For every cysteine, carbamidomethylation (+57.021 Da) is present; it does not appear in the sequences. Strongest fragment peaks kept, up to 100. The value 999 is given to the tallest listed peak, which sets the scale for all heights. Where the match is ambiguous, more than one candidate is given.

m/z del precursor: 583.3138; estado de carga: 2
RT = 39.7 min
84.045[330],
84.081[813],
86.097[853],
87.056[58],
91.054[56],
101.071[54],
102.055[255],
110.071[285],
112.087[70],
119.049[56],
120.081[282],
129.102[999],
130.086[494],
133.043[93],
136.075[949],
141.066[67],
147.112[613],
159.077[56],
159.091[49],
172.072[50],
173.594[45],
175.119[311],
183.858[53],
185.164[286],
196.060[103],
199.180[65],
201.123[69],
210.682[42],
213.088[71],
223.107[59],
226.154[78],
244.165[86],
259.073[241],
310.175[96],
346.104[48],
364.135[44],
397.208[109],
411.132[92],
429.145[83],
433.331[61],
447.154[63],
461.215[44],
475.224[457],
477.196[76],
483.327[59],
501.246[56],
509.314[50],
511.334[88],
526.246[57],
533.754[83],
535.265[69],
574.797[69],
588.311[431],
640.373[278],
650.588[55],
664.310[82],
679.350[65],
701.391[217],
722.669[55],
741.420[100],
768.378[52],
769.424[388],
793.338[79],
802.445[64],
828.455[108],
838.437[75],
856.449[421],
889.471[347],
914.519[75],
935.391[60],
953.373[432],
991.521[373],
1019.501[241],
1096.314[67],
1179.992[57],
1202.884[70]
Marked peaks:
- 147.112: y1
- 310.175: y2
- 397.208: y3
- 526.246: y4
- 768.378: y6
- 511.334: b4
- 640.373: b5
- 769.424: b6
- 856.449: b7
- 1019.501: b8
- 129.102: y1-H2O
- 130.086: y1-NH3
- 991.521: y8-H2O
- 838.437: b7-H2O
- 741.420: a6
- 828.455: a7
- 574.797: parent-NH3++
- 84.045: imm(E-H2O)
- 84.081: imm(K-NH3)
- 86.097: imm(L/I)
- 101.071: imm(Q)
- 102.055: imm(E)
- 112.087: imm(R-NH3)
- 136.075: imm(Y)
Best hit: RQLLEESYK (firm)
Bond coverage: 6 of 8
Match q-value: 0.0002
Protein match: SPTA (MEDL_68691, A0A8S3VPY6)
Location: 600-608
Taxon: Mytilus edulis
Precursor neutral mass: 1164.613 Da
Stretches of unproven order: R1-L3

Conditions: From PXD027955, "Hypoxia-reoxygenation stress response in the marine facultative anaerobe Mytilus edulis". The sample was obtained from Mytilus edulis. The sample: material: digestive gland mitochondria; extract: phosphoprotein enrichment; treatment: normoxic control. Proteins were proteolysed with trypsin. The peptides were measured on Q Exactive.